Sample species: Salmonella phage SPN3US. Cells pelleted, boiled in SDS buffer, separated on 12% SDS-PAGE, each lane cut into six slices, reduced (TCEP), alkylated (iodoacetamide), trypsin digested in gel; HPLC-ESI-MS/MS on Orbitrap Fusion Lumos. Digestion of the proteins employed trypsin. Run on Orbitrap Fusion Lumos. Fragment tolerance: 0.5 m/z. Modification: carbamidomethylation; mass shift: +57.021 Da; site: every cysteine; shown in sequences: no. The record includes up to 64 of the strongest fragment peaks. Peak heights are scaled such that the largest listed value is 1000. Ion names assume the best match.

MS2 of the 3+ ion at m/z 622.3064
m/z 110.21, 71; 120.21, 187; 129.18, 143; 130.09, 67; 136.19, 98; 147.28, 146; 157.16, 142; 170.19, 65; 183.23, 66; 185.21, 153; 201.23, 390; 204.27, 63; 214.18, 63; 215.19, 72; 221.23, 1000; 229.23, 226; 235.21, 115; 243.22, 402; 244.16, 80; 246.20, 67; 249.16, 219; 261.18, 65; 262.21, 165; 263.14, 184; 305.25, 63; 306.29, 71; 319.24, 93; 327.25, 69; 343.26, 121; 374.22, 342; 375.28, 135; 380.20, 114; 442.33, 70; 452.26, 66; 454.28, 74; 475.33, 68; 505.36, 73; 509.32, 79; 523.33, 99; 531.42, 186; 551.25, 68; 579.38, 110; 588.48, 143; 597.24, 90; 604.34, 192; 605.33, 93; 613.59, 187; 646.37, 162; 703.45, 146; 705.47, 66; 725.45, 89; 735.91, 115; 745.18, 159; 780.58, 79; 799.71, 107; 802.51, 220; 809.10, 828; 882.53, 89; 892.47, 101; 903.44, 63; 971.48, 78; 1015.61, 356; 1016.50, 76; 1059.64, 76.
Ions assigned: 110.21 [imm(H)]; 120.21 [imm(F)]; 129.18 [y1-H2O]; 147.28 [y1]; 221.23 [a2]; 249.16 [b2]; 262.21 [y2]; 306.29 [b3]; 374.22 [b10+++]; 375.28 [y3]; 531.42 [y5]; 579.38 [y10++]; 646.37 [y6]; 735.91 [y13-H2O++]; 745.18 [y13++]; 780.58 [y14++]; 802.51 [b15++]; 809.10 [y15++]; 882.53 [y16++]; 892.47 [y8]
Candidates: {"TFGAEDSHKFVN(deam)GVLDK": "confident"}
Modifications: deamidation on N12 | Calculated mass: 1863.9003 Da | Precursor error: -1.6 ppm | Bonds covered: 12 of 16 | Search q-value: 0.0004 | Neutral mass: 1863.897 Da | Order taken from the database: E5-S7, H8-K9, G13-V14